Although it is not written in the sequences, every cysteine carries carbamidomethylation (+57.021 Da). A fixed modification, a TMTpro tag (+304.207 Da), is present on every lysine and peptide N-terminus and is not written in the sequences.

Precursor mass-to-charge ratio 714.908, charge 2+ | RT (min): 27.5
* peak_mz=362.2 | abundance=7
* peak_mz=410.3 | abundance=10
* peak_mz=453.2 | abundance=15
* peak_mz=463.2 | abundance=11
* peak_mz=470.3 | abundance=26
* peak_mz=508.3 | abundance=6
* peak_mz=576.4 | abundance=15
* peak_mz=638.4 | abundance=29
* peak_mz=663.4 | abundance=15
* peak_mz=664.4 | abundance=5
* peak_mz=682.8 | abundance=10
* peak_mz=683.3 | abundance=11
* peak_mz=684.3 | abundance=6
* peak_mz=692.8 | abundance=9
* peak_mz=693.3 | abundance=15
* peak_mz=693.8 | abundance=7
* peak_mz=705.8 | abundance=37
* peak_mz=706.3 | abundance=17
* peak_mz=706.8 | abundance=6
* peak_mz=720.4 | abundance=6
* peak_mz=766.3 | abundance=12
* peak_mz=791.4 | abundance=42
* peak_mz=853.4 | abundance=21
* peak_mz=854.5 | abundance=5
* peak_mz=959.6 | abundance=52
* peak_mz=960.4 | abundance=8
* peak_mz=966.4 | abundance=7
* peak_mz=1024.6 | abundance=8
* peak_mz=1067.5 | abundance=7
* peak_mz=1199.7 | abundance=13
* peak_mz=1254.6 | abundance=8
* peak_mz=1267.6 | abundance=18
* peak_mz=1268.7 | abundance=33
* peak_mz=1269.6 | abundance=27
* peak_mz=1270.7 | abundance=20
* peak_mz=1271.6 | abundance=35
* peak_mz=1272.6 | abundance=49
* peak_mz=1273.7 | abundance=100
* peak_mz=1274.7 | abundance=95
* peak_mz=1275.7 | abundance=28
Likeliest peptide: GTLSGAPAPPTR
Match confidence: very strong
Chemical formula: C56[13C]7H106N16[15N]2O19 | Species: Homo sapiens
Identified fragments:
362.2,b(1)
453.2,y(4)-NH3
463.2,b(2)
470.3,y(4)
576.4,b(3)
638.4,y(6)
663.4,b(4)
664.4,b(4) iso1
705.8,p-H2O(2+)
720.4,b(5)
766.3,y(8)
791.4,b(6)
853.4,y(9)
854.5,y(9) iso1
959.6,b(8)
960.4,b(8) iso1
966.4,y(10)
1067.5,y(11)
1254.6,b(11)

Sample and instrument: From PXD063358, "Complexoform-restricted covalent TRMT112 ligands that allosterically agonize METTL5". Sample origin: Homo sapiens. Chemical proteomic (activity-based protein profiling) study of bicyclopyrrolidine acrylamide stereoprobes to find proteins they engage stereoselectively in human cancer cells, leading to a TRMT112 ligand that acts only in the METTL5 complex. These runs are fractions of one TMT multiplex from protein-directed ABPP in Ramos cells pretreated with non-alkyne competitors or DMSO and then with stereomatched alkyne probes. The sample: strain: Ramos; material: cells; extract: streptavidin enrichment of probe-labelled proteins (protein-directed ABPP); method: TMT multiplex, MS3, Orbitrap; multiplexed conditions: DMSO or competitors FWG-1A, FWG-1B, FWG-2A, FWG-2B (50 µM, 3 h) followed by alkyne probes FWG-3A, FWG-3B, FWG-4A, FWG-4B (10 µM, 1 h); fraction: 07. The proteins were cleaved with trypsin. Ion dissociation was performed by CID. Fragment m/z values are accurate only to about 0.5.